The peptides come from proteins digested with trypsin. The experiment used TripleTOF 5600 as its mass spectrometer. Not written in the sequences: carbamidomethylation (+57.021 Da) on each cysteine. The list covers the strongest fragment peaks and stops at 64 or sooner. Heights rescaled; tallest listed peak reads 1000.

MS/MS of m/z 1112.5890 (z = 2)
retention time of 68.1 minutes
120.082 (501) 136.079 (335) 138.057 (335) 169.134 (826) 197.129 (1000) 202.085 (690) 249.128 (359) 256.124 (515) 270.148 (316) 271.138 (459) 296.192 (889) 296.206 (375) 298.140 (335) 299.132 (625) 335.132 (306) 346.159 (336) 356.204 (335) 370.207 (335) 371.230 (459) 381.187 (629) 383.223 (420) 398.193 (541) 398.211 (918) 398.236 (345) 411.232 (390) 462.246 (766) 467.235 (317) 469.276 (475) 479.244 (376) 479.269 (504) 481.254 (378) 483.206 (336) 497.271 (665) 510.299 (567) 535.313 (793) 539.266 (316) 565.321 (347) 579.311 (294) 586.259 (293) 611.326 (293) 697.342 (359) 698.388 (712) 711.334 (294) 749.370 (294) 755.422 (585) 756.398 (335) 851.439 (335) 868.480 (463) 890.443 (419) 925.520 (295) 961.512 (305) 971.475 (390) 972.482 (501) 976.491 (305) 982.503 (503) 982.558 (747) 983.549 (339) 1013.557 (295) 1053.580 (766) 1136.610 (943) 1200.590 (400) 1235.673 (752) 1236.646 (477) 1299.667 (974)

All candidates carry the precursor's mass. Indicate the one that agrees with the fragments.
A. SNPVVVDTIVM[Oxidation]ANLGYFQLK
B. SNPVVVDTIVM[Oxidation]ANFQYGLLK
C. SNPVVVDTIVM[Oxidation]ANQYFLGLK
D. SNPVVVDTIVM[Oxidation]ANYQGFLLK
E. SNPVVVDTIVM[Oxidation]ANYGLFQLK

Answer: A, SNPVVVDTIVM[Oxidation]ANLGYFQLK. Count of matched b and y ions: 10 for A, 8 for B, 8 for C, 8 for D and 8 for E.

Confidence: very strong, 99%
Fragment ions:
- F immonium, 120.082
- b2, 202.085
- a3, 271.138
- b3, 299.132
- a4, 370.207
- y3-NH3, 371.230
- b4, 398.211
- a5, 469.276
- b5-H2O, 479.269
- b5, 497.271
- b6-NH3, 579.311
- y5, 698.388
- y6, 755.422
- y7, 868.480
- y9, 1053.580
- y10-CH4SO, 1136.610
- y10, 1200.590
- y11-CH4SO, 1235.673
- y11, 1299.667